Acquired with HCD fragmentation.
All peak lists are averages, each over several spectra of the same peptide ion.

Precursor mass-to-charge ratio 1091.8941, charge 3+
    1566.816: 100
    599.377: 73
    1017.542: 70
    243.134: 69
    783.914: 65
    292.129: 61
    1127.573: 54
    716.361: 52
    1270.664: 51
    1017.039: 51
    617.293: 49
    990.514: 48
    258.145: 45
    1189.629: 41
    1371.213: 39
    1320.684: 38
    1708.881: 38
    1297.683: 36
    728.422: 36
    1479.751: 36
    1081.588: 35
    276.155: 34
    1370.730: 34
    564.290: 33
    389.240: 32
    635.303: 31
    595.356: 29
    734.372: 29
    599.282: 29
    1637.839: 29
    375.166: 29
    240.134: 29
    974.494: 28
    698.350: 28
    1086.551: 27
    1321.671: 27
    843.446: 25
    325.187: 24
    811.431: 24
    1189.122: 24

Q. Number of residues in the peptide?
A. Peptide length = 30 residues.

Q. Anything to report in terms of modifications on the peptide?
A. No.

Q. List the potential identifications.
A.
  ELYQTVYSEKPGAVAAPTAGLHFDEPLLEK - 0.99

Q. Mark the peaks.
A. 240.134: internal AAP | 243.134: b2+ | 258.145: y2-H2O+ | 276.155: y2+ | 292.129: internal YQ | 325.187: internal PGAV | 389.240: y3+ | 564.290: y9++ | 599.377: y5+ | 617.293: b5-H2O+ | 635.303: b5+ | 698.350: b12++ | 716.361: b6-H2O+ | 728.422: y6+ | 734.372: b6+ | 783.914: y14++ | 843.446: y7+ | 990.514: y8+ | 1017.039: y20++ | 1017.542: y20++ isotope | 1127.573: y9+ | 1189.122: y23++ | 1189.629: y23++ isotope | 1270.664: y24++ | 1297.683: y11+ | 1566.816: y14+ | 1637.839: y15+ | 1708.881: y16+

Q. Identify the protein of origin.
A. S-adenosylmethionine:tRNA ribosyltransferase-isomerase (queA, P0A7F9), residues 163 to 192.

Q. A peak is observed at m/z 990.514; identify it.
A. At m/z 990.514: y8+, corresponding to the last 8 residues (FDEPLLEK), charge 1+.

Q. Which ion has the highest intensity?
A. m/z 1566.816, ion y14+, the last 14 residues (PTAGLHFDEPLLEK), charge 1+.